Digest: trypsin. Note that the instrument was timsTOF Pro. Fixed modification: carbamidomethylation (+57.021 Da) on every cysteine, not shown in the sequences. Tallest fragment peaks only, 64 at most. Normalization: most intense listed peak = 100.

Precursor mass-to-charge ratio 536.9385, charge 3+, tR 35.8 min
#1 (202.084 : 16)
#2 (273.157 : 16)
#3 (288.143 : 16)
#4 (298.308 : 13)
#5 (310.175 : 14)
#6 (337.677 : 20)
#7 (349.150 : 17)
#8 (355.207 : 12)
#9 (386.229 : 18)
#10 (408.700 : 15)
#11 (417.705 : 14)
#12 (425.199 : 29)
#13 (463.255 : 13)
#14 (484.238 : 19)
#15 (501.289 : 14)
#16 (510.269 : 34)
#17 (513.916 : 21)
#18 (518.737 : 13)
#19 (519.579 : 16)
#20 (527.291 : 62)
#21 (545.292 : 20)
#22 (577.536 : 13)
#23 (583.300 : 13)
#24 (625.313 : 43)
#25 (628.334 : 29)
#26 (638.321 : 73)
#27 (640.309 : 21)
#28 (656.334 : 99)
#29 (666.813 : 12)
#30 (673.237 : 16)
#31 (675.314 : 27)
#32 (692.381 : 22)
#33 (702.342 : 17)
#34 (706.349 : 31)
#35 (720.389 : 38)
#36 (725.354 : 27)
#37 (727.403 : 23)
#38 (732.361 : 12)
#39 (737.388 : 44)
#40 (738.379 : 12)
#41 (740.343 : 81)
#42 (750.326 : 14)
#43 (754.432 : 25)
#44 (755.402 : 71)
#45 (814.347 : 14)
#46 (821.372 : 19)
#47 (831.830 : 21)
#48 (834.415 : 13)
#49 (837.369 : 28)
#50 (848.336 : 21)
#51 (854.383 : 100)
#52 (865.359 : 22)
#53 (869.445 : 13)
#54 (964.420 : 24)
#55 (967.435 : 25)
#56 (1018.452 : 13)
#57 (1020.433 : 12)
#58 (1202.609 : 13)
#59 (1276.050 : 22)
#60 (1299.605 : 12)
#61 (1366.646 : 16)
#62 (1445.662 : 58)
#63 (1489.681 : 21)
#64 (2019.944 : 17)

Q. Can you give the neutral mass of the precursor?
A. By the relation M = (m/z − 1.00728) × 3, M is 1607.794 Da.

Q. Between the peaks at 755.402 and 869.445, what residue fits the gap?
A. Spacing 114.043 -> asparagine (N), residue mass 114.043.

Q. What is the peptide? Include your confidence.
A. ELREQVNDSIDKY, 90%

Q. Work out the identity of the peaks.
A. y2 = 310.175, y3 = 425.199, y5 = 625.313, y6 = 740.343, y7 = 854.383, y11 = 1366.646, b5 = 656.334, b6 = 755.402, b7 = 869.445, b11 = 1299.605, y7-NH3 = 837.369, y11-NH3 2+ = 675.314, b4-H2O = 510.269, b5-H2O = 638.321, b6-H2O = 737.388, b6-NH3 = 738.379, b8-NH3 = 967.435, a5 = 628.334, a6 = 727.403, internal LREQ = 527.291

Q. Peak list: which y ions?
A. y2, y3, y5, y6, y7 and y11.

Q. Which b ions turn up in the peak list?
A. b5, b6, b7 and b11.

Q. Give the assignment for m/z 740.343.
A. m/z 740.343 = y6; the last 6 residues (DSIDKY), charge 1+.